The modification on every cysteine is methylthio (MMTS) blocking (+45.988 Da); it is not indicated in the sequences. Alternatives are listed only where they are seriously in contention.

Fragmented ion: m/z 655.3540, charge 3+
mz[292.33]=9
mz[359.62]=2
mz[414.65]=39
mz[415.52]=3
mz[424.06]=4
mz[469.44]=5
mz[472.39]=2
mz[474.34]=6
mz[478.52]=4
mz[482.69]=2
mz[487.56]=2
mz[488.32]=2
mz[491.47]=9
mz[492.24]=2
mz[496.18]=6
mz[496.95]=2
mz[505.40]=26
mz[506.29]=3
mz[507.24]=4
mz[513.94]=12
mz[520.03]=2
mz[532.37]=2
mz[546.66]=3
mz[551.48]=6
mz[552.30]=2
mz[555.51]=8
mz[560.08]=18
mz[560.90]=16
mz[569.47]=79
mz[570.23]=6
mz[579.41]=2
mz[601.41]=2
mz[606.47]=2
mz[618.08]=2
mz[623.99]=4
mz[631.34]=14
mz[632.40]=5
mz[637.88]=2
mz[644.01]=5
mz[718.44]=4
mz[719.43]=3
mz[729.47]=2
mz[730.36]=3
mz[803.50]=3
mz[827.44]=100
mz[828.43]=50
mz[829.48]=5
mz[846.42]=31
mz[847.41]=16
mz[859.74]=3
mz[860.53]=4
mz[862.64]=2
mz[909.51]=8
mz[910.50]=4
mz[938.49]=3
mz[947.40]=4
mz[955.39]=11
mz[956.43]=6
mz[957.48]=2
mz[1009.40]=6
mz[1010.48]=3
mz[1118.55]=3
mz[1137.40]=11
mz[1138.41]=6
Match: LRFDVSQYQPEEIIVK, confident
Mods: none | Molecular formula: C90H142N22O27 | Theoretical neutral mass: 1963.0415 Da | Share of listed intensity explained: 73% | Backbone bonds with an ion: 9 of 15 | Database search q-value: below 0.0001 | Protein: SHSP domain-containing protein (BEMITA_LOCUS8187, A0A9P0F2N6) | Precursor neutral mass: 1963.040 Da
Peak annotations:
m/z 601.41: y5
m/z 730.36: y6
m/z 827.44: y7
m/z 955.39: y8
m/z 1118.55: y9
m/z 623.99: y10++
m/z 631.34: b5
m/z 718.44: b6
m/z 846.42: b7
m/z 1009.40: b8
m/z 505.40: b8++
m/z 1137.40: b9
m/z 569.47: b9++
m/z 803.50: b13++
m/z 909.51: b15++
m/z 414.65: y7++ or b7-H2O++
m/z 560.08: y9++ or b9-H2O++
m/z 632.40: b5 M+1
m/z 828.43: y7 M+1
m/z 847.41: b7 M+1
m/z 956.43: y8 M+1
m/z 1010.48: b8 M+1
m/z 1138.41: b9 M+1

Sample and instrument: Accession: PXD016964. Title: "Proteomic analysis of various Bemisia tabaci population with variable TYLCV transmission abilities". The sample is from Bemisia tabaci. Recorded for this sample: material: whole adult insects; medium: cotton seedlings. Proteins were proteolysed with trypsin. For these measurements the instrument was LTQ Orbitrap Velos. Fragment masses are of low resolution, good to about 0.5 m/z.